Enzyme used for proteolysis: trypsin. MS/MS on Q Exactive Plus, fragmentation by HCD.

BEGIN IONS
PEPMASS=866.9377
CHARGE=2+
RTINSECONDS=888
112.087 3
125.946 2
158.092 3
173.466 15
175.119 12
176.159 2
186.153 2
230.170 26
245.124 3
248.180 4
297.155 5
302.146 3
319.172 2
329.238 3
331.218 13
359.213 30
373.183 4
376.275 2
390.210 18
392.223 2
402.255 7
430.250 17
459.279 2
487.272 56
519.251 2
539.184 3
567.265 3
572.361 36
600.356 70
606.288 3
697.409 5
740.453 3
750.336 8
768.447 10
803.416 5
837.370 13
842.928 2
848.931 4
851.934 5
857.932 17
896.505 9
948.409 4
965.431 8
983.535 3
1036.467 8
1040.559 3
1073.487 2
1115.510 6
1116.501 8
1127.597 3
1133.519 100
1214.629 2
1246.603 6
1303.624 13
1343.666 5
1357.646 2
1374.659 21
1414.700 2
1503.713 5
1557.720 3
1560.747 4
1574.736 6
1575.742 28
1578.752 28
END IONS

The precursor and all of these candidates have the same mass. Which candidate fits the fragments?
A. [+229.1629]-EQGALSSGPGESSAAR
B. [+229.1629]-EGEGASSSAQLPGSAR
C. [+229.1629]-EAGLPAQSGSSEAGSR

Choice C, [+229.1629]-EAGLPAQSGSSEAGSR. b and y ion matches: 5 for A, 9 for B and 27 for C.

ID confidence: 99%
Matched peaks:
mz,ion
112.087,Imm-R-NH3
158.092,y1-NH3
175.119,y1
230.170,intact tag
245.124,y2-NH3
297.155,int. PAQ
302.146,y3-NH3
319.172,y3
331.218,a1
359.213,b1
373.183,y4-NH3
390.210,y4
402.255,a2
430.250,b2
459.279,a3
487.272,b3
519.251,y5
567.265,y12(2+)
572.361,a4
600.356,b4
606.288,y6
697.409,b5
740.453,a6
750.336,y8
768.447,b6
837.370,y9
857.932,parent-H2O(2+)
896.505,b7
948.409,y10-NH3
965.431,y10
983.535,b8
1036.467,y11
1040.559,b9
1115.510,y12-H2O
1116.501,y12-NH3
1127.597,b10
1133.519,y12
1214.629,b11
1246.603,y13
1303.624,y14
1343.666,b12
1357.646,y15-NH3
1374.659,y15
1414.700,b13